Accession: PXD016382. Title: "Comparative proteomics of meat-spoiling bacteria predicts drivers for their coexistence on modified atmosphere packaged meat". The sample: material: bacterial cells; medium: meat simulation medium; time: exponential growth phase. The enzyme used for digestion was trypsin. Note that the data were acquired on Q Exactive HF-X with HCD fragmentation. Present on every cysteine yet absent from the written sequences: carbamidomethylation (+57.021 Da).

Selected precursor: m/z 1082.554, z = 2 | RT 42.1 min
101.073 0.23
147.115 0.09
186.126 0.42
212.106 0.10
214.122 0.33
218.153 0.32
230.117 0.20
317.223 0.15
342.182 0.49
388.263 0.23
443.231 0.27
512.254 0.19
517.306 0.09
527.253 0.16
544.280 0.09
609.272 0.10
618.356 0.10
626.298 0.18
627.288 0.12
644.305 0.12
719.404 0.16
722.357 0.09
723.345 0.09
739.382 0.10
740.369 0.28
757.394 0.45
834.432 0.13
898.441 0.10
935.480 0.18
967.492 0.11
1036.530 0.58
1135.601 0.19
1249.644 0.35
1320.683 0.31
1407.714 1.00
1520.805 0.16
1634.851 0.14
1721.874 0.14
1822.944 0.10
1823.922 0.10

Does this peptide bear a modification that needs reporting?
None to report.

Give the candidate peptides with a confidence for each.
NVQTSNISANVTTDTTEAVAK (very high, 99%)

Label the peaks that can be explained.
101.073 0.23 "immonium Q"
147.115 0.09 "y1"
186.126 0.42 "a2"
212.106 0.10 "int(QT-H2O)"
214.122 0.33 "b2"
218.153 0.32 "y2"
230.117 0.20 "int(QT)"
317.223 0.15 "y3"
342.182 0.49 "b3"
388.263 0.23 "y4"
443.231 0.27 "b4"
512.254 0.19 "b5-H2O"
517.306 0.09 "y5"
527.253 0.16 "?"
544.280 0.09 "?"
609.272 0.10 "?"
618.356 0.10 "y6"
626.298 0.18 "b6-H2O"
627.288 0.12 "b6-NH3"
644.305 0.12 "b6"
719.404 0.16 "y7"
722.357 0.09 "?"
723.345 0.09 "?"
739.382 0.10 "b7-H2O"
740.369 0.28 "b7-NH3"
757.394 0.45 "b7"
834.432 0.13 "y8"
898.441 0.10 "b9-NH3"
935.480 0.18 "y9"
967.492 0.11 "y19-NH3^2"
1036.530 0.58 "y10"
1135.601 0.19 "y11"
1249.644 0.35 "y12"
1320.683 0.31 "y13"
1407.714 1.00 "y14"
1520.805 0.16 "y15"
1634.851 0.14 "y16"
1721.874 0.14 "y17"
1822.944 0.10 "y18"
1823.922 0.10 "?"